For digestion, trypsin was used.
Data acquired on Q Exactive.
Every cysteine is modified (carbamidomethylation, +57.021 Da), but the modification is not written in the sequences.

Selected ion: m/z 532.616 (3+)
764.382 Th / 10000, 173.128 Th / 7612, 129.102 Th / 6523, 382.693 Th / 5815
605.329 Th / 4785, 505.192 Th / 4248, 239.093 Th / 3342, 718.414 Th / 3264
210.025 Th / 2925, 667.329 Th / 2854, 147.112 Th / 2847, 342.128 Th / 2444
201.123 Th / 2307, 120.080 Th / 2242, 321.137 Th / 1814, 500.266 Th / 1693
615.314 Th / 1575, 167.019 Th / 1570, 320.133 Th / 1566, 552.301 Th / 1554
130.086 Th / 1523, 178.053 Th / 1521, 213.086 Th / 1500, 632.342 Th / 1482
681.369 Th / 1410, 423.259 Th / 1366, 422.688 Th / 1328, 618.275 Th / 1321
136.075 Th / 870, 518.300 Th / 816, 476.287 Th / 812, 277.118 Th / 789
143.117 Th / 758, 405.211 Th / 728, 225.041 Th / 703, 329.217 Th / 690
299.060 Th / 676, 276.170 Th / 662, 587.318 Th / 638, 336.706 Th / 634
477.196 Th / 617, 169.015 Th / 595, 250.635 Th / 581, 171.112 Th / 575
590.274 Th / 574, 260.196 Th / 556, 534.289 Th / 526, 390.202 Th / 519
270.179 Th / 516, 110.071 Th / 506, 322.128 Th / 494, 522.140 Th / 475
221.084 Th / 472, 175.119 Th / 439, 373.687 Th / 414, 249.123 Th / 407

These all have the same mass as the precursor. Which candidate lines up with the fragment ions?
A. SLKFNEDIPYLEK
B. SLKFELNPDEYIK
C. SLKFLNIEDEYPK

Best fit: B
Matches among the b and y ions: 5 for A, 12 for B and 4 for C.

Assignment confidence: very strong
Labelled peaks:
m/z 147.112: y1
m/z 260.196: y2
m/z 423.259: y3
m/z 552.301: y4
m/z 667.329: y5
m/z 764.382: y6
m/z 382.693: y6(2+)
m/z 201.123: b2
m/z 329.217: b3
m/z 476.287: b4
m/z 605.329: b5
m/z 718.414: b6
m/z 129.102: y1-18
m/z 130.086: y1-17
m/z 534.289: y4-18
m/z 373.687: y6-18(2+)
m/z 587.318: b5-18
m/z 173.128: a2
m/z 213.086: int. PD
m/z 249.123: int. FE-28
m/z 276.170: int. KF
m/z 277.118: int. FE
m/z 342.128: int. PDE
m/z 390.202: int. FEL
m/z 405.211: int. KFE
m/z 505.192: int. PDEY
m/z 518.300: int. LKFE
m/z 618.275: int. PDEYI
m/z 120.080: immonium F
m/z 136.075: immonium Y